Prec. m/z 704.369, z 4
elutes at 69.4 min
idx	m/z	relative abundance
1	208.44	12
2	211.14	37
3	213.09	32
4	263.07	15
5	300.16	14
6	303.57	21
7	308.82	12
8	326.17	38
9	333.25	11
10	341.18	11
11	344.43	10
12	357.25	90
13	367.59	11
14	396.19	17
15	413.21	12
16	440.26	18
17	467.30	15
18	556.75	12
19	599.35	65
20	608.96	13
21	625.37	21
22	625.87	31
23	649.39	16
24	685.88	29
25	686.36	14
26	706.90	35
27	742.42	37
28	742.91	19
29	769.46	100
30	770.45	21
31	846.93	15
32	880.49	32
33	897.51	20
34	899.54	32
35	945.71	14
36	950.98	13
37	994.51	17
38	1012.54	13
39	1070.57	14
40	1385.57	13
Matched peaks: y3 +PIK = 357.25, y5 +NQ = 599.35, y7 +GI = 769.46, y8 +Q = 897.51, y9 +D = 1012.54, b2 +LP = 211.14, b3 +D = 326.17, b6 +PLI = 649.39, b8 +LH = 899.54, b12++ = 625.37, b13++ +Y = 706.90, b14++ +A = 742.42, y4-H2O = 467.30, y8-NH3 = 880.49, internal PD = 213.09, internal M[Oxidation]D = 263.07, internal QGIN = 413.21, b12++ isotope = 625.87
Assignment: LPDPLILHPGPVYAM[Oxidation]DGDQGINQPIK, highly likely
Mods: oxidation on M15
Theoretical neutral mass: 2813.4422 Da
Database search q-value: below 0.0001
Neutral mass: 2813.447 Da
Order taken from the database: L1-P2, P4-I6, L7-H8, P9-V12, M15-G17, G20-I21, N22-Q23, P24-K26

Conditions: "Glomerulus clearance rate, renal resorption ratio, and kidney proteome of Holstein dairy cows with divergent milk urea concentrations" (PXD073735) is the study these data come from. This one is from Bos taurus. Conditions of this sample: strain: German Holstein; material: kidney cortex and medulla; medium: total mixed ration, 15% crude protein. The enzyme used for digestion was trypsin. Instrument: Q Exactive HF.